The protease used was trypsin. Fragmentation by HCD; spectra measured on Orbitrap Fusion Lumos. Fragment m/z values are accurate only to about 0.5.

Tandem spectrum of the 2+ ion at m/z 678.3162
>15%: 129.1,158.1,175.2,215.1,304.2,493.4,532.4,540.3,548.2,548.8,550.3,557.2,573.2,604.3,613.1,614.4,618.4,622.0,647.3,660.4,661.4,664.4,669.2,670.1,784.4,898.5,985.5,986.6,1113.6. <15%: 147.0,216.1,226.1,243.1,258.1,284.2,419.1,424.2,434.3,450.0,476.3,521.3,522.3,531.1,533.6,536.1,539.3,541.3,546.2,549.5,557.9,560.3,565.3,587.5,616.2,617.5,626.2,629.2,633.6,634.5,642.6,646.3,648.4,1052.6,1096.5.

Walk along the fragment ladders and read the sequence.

The precursor ion (m/z 678.3162, charge 2+) has a neutral mass of 1354.618 Da.

The y ladder begins at 19.018 (water plus a proton) and is read from the C-terminus:
y1 175.2: +156.2 = R
y2 304.2: +129.0 = E
y3 419.1: +114.9 = D
y4 532.4: +113.3 = L/I
y5 647.3: +114.9 = D
y6 784.4: +137.1 = H
y7 898.5: +114.1 = N
y8 985.5: +87.0 = S
y9 1113.6: +128.1 = K/Q
MH+ - last y ion: 242.0 = a gap that fits E + L/I, or K/Q + N (order open)

The b ladder begins at 1.007 (a proton) and is read from the N-terminus:
b2 243.1: +242.1 = a gap that fits E + L/I, or K/Q + N (order open)
b? 1052.6: +809.5 = a gap of unknown composition
Last b -> MH+ - H2O (whole peptide): 285.0 = a gap that fits E + R, or V + W (order open)

Reading, N- to C-terminus: (242.1 Da)(K/Q)SNHDLDER (unresolved stretches are given as masses). L stands for leucine or isoleucine, which have the same mass.

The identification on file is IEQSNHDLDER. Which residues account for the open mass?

242.1 = IE (calculated 242.127)
Calculated mass 1354.611 Da; observed 1354.618 Da.

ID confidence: 99%
Peak identities: {"y2": 304.2, "y1": 175.2, "a2": 215.1, "y4": 532.4, "y5": 647.3, "y8": 985.5, "precursor-18(2+)": 669.2, "y6": 784.4, "y9": 1113.6, "y10(2+)": 622.0, "y8(2+)": 493.4, "y7": 898.5, "b9": 1052.6, "y4 isotope": 533.6, "y3": 419.1, "y9-17": 1096.5, "y7(2+)": 450.0, "b2": 243.1, "y5 isotope": 648.4}